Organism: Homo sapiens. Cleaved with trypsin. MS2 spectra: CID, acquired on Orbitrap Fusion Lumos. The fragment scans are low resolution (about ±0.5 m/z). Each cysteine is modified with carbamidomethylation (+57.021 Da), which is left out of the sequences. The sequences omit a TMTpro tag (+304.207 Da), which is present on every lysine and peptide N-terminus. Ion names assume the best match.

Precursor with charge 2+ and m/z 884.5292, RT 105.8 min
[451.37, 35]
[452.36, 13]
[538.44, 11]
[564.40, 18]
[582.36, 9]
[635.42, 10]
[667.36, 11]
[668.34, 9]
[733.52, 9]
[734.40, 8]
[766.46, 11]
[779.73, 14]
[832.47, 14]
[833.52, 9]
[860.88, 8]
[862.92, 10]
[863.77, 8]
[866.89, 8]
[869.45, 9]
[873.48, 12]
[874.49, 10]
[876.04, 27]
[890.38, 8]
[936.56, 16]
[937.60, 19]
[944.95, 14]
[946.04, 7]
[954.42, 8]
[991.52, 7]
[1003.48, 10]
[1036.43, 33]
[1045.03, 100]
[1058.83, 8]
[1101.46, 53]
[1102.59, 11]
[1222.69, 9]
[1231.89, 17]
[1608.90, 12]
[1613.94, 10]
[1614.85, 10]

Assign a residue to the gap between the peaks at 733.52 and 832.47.
Gap of 98.95 observed, consistent with residue mass 99.07 for valine (V).

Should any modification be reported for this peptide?
Negative.

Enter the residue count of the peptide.
The peptide has 10 residues.

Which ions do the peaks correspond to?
{"451.37": "y1", "538.44": "y2", "667.36": "y3", "766.46": "y4", "936.56": "y6", "733.52": "b3", "832.47": "b4", "1101.46": "b7", "452.36": "y1 13C", "833.52": "b4 13C", "1102.59": "b7 13C"}

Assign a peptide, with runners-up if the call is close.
{"LEWVGLVESK": "high"}

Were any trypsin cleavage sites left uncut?
No.